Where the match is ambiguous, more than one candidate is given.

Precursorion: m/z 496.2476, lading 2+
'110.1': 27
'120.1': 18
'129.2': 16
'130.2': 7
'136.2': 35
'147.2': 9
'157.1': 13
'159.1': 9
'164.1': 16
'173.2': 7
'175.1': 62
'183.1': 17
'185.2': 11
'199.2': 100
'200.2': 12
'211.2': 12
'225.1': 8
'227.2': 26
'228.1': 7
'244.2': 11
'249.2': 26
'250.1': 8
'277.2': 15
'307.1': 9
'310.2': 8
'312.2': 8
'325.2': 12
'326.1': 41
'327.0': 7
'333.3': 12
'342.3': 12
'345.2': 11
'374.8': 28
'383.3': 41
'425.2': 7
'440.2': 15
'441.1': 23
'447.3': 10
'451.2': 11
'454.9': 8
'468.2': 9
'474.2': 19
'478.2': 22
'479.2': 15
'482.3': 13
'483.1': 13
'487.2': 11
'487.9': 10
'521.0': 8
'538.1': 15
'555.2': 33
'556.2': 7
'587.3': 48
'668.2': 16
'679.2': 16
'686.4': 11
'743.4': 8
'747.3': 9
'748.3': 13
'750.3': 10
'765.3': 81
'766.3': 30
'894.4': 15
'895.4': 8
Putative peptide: LLPLNDC[Trioxidation]R (90%)
Formula: C40H70N12O15S; Calculated mass: 990.4804 Da; Intensity explained: 43%; Backbone bonds with an ion: 6 of 7; Protein match: Cofilin-2 (CFL2, Q9Y281); Observed mass: 990.481 Da; Order not fixed by the main ion series: none
Identified fragments: 157.1 [y(1)-H2O] | 175.1 [y(1)] | 199.2 [a(2)] | 227.2 [b(2)] | 326.1 [y(2)] | 383.3 [y(6)++] | 441.1 [y(3)] | 487.2 [prec-H2O++] | 555.2 [y(4)] | 556.2 [y(4) 13C] | 668.2 [y(5)] | 747.3 [y(6)-H2O] | 748.3 [y(6)-NH3] | 765.3 [y(6)] | 766.3 [y(6) 13C]

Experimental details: Sampled organism(s): Homo sapiens. Sample details: material: skeletal muscle biopsy; clinical group: healthy (no neuromuscular disorder); extract: whole tissue protein lysate, tryptic digest. Peptides were produced with trypsin as the protease. Acquired on Orbitrap Fusion Lumos with HCD. Fragments were measured at unit resolution, so match them within 0.5 m/z.